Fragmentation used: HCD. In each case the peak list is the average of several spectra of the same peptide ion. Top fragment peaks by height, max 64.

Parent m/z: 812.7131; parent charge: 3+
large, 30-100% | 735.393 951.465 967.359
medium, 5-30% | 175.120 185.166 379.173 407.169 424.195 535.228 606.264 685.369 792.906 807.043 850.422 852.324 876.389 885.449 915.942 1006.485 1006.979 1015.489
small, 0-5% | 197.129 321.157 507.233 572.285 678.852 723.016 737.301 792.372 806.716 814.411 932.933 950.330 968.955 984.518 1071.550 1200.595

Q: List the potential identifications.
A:
1) Q(-17.03)GTHQAMDDIRESVAELAYYR | almost certain

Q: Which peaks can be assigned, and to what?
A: y12++ (735.393), y16++ (951.465), b9 (967.359), b5 (535.228), b4 (407.169), y17++ (1015.489), a4 (379.173), b6 (606.264), y15++ (915.942), y17-NH3++ (1006.979), p-NH3+++ (807.043), y1 (175.120), y13++ (792.906), internal GTHQ (424.195), y7 (885.449), y5 (685.369), y14++ (850.422), b16++ (876.389), y17-H2O++ (1006.485), y18+++ (723.016), a5 (507.233), b9-NH3 (950.330), y10 (1200.595), y6 (814.411), b7 (737.301), p-H2O+++ (806.716), y9 (1071.550), y4 (572.285), y2-NH3 (321.157), b17++ (932.933), y8 (984.518), y11++ (678.852)